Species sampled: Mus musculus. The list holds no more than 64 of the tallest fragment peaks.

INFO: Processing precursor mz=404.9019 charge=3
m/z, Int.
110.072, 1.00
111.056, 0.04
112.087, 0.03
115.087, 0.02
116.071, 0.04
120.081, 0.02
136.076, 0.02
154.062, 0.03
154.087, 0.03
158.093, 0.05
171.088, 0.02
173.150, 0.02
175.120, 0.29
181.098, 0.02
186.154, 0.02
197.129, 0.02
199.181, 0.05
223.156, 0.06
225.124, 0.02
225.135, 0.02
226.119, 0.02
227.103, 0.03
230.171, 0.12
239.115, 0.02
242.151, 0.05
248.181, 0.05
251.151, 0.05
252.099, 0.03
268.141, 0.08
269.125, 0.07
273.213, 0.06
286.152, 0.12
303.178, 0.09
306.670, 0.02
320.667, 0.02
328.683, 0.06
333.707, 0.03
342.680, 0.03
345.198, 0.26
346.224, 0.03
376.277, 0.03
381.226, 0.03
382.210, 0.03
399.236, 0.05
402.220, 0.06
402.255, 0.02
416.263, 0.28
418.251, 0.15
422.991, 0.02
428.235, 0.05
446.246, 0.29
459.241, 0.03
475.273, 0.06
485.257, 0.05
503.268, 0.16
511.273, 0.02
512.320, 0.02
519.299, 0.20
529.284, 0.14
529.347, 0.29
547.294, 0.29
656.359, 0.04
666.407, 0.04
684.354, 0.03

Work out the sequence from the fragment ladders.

Precursor neutral mass is 1211.684 Da (m/z 404.9019, charge state 3+).

The y ladder begins at 19.018 (water plus a proton) and is read from the C-terminus:
y1 175.120: +156.102 = R
y2 303.178: +128.058 = Q
y3 416.263: +113.085 = L/I
y4 529.347: +113.084 = L/I
y5 666.407: +137.060 = H
MH+ minus the last y ion: 546.28 = a gap, perhaps M + W, after taking off the terminal +229.16

Starting from a proton (1.007), the b series reads from the N-terminus:
b1 345.198: +344.191 = maybe D, after taking off the terminal +229.16
b2 446.246: +101.048 = T
b3 547.294: +101.048 = T
b4 684.354: +137.060 = H

Result: [344.191]TTHLLQR, incomplete where a mass is shown. I and L are not distinguished.

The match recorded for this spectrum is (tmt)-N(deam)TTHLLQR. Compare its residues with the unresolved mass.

344.191: (tmt)-N(deam), 344.190 by calculation
Whole peptide: calculated 1211.683 Da, measured 1211.684.

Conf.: 99%
Ions assigned: y1 175.120; y2 303.178; y3 416.263; y4 529.347; y5 666.407; y5++ 333.707; b1 345.198; b2 446.246; b3 547.294; b4 684.354; b4++ 342.680; y1-NH3 158.093; y2-NH3 286.152; y4-NH3 512.320; b2-H2O 428.235; b3-H2O 529.284; a2 418.251; a3 519.299; a4 656.359; int HL-CO 223.156; int TH 239.115; int LQ 242.151; int HL 251.151; H immonium 110.072; R-NH3 immonium 112.087; whole tag 230.171